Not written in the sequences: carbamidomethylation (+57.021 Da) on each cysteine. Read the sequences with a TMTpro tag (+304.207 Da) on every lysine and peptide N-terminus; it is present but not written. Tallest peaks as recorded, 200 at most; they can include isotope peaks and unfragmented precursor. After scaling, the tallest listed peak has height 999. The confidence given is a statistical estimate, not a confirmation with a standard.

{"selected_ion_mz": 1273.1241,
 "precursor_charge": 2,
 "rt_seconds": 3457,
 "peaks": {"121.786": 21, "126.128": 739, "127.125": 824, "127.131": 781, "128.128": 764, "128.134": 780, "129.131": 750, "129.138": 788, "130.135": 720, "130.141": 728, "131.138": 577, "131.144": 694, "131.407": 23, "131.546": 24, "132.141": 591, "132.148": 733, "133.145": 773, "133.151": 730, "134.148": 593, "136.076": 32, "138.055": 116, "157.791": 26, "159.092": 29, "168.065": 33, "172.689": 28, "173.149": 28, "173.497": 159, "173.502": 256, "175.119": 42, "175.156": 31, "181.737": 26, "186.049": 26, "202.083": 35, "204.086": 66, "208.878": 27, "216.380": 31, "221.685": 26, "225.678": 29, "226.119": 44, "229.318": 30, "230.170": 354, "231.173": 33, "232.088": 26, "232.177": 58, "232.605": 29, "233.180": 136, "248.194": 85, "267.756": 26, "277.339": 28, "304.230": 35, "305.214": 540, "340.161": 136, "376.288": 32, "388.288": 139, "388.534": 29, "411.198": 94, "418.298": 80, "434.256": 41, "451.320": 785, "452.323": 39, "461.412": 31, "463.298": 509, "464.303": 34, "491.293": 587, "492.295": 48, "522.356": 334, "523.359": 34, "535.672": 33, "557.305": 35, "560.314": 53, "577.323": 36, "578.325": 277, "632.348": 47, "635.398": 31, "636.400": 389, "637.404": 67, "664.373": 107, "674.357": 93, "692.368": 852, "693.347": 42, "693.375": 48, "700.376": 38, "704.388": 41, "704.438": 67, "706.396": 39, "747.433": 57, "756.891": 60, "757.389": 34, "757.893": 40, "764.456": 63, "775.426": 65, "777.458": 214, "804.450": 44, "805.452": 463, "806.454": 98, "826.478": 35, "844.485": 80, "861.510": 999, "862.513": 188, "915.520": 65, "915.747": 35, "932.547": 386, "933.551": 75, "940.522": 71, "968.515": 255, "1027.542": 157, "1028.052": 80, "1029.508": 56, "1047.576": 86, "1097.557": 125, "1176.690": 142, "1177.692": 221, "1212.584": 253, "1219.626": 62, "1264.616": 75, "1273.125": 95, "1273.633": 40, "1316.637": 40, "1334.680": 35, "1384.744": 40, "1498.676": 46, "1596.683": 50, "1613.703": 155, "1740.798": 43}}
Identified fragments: [(126.128, "reporter ion"), (127.125, "reporter ion"), (127.131, "reporter ion"), (128.128, "reporter ion"), (128.134, "reporter ion"), (129.131, "reporter ion"), (129.138, "reporter ion"), (130.135, "reporter ion"), (130.141, "reporter ion"), (131.138, "reporter ion"), (131.144, "reporter ion"), (132.141, "reporter ion"), (132.148, "reporter ion"), (133.145, "reporter ion"), (133.151, "reporter ion"), (134.148, "reporter ion"), (136.076, "Imm-Y"), (159.092, "Imm-W"), (202.083, "int SN"), (226.119, "int PQ"), (305.214, "tag ion"), (340.161, "int PQN"), (411.198, "int APQN"), (451.320, "y1"), (452.323, "y1 13C"), (463.298, "a1"), (464.303, "a1 13C"), (491.293, "b1"), (492.295, "b1 13C"), (522.356, "y2"), (523.359, "y2 13C"), (560.314, "b2-H2O"), (578.325, "b2"), (636.400, "y3"), (637.404, "y3 13C"), (664.373, "a3"), (674.357, "b3-H2O"), (692.368, "b3"), (693.375, "b3 13C"), (747.433, "y4-NH3"), (764.456, "y4"), (777.458, "a4"), (805.452, "b4"), (806.454, "b4 13C"), (844.485, "y5-NH3"), (861.510, "y5"), (862.513, "y5 13C"), (915.520, "y6-NH3"), (932.547, "y6"), (933.551, "y6 13C"), (940.522, "a5"), (968.515, "b5"), (1047.576, "y7"), (1097.557, "b6"), (1212.584, "b7"), (1219.626, "y9"), (1264.616, "precursor-NH3 2+"), (1273.125, "precursor 2+"), (1273.633, "precursor 2+ 13C"), (1316.637, "y10-NH3"), (1498.676, "b10"), (1596.683, "b11-NH3"), (1613.703, "b11"), (1740.798, "y13")]
Likeliest peptide: WSNIYEDNGDDAPQNAK, probability 99%
PTMs: only the fixed ones | Error: -1.6 ppm | Share of listed intensity explained: 85% | Bond coverage: 15 of 16 | Residues whose order the peaks leave open: G9-D10

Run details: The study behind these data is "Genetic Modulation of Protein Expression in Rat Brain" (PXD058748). The sample was sourced from Rattus norvegicus. Recorded for this sample: material: whole brain. The peptides come from proteins digested with trypsin. Acquisition details: instrument Orbitrap Fusion, fragmentation HCD.